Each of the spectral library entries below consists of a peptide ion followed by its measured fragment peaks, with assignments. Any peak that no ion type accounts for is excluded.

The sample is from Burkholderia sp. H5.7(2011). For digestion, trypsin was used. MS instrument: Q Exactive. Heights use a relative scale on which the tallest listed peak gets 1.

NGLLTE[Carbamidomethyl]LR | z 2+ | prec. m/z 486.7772
86.10 [1.000] (Imm-L/I), 87.06 [0.046] (a1), 144.08 [0.063] (a2), 172.07 [0.310] (b2)
175.12 [0.150] (y1), 187.14 [0.032] (internal LT-CO), 215.14 [0.039] (internal LT), 267.15 [0.042] (b3-H2O)
268.13 [0.043] (b3-NH3), 285.16 [0.264] (b3), 288.20 [0.042] (y2), 474.27 [0.058] (y3)
575.31 [0.455] (y4), 688.40 [0.789] (y5), 801.47 [0.104] (y6)
Estimated probability: 90%